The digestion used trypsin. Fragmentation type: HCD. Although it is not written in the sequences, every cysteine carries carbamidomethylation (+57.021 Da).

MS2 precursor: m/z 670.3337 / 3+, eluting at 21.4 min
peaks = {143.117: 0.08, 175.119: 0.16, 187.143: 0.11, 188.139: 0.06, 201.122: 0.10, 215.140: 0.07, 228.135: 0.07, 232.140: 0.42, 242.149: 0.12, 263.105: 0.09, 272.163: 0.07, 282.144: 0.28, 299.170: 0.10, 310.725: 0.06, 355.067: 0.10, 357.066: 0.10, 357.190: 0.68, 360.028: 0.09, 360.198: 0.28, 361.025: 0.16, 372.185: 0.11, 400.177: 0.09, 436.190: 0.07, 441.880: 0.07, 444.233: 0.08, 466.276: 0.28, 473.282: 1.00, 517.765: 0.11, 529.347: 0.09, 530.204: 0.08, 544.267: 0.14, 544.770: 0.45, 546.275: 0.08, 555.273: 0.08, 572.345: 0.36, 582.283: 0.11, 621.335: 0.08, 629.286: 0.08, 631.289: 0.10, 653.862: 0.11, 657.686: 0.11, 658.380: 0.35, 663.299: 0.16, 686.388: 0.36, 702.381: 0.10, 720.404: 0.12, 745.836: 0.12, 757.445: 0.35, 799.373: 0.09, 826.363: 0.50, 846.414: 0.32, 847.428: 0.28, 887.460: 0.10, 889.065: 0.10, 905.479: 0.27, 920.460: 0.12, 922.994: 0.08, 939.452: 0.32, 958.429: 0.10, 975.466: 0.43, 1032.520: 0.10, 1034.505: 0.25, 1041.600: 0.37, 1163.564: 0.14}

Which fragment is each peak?
175.12 -> y1 +R | 232.14 -> y2 +G | 360.20 -> y3 +Q | 473.28 -> y4 +L | 572.35 -> y5 +V | 686.39 -> y6 +N | 846.41 -> y7 +C | 975.47 -> y8 +E | 621.34 -> b5 | 720.40 -> b6 +V | 905.48 -> b8 +NA | 517.77 -> b9^2+ +E | 1163.56 -> b10 +E | 582.28 -> b10^2+ | 958.43 -> y8-NH3 | 282.14 -> b2-H2O | 702.38 -> b6-H2O | 887.46 -> b8-H2O | 444.23 -> b8-H2O^2+ | 272.16 -> a2 | 242.15 -> int(LQ) | 299.17 -> int(LQG)

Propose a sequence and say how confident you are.
(ac)-EKLHAVNAEECNVLQGR 98%

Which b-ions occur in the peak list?
b5, b6, b8, b9 and b10.